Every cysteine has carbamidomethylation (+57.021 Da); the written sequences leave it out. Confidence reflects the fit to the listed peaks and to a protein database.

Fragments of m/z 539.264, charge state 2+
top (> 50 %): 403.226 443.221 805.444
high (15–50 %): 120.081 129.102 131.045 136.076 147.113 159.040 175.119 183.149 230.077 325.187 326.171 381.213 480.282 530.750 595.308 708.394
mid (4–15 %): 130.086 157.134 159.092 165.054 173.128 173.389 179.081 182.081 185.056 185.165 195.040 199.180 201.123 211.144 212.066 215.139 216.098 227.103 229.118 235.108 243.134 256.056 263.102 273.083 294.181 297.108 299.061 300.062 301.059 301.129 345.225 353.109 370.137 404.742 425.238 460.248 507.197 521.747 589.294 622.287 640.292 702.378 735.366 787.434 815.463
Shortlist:
1. [Carbamyl]-DNPLDVSFK	very likely, 85%
2. other	long shot, 15%
PTMs: carbamylation on the N-terminus | Theoretical neutral mass: 1076.5138 Da | Matched intensity: 63% | Backbone bonds with an ion: 8 of 8 | Order not shown by the fragments: none
Fragment assignments:
  120.08 F immonium
  129.10 y(1)-H2O
  130.09 y(1)-NH3
  131.05 a(1)
  147.11 y(1)
  159.04 b(1)
  183.15 int PL-CO
  201.12 int LD-CO
  211.14 int PL
  229.12 int LD
  235.11 int SF
  256.06 b(2)-NH3
  273.08 b(2)
  294.18 y(2)
  325.19 int NPL
  326.17 int PLD
  353.11 b(3)-NH3
  370.14 b(3)
  381.21 y(3)
  403.23 y(7)^2
  425.24 int PLDV
  460.25 y(8)^2
  480.28 y(4)
  530.75 parent-NH3^2
  595.31 y(5)
  708.39 y(6)
  787.43 y(7)-H2O
  805.44 y(7)

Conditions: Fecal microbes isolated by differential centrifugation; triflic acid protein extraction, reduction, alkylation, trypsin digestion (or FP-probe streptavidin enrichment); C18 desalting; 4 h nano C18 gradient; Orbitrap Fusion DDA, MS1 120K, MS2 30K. The sample: organism: human gut microbiota; material: fecal microbes (stool). The peptides come from proteins digested with trypsin. Instrument and fragmentation method: Orbitrap Fusion, HCD.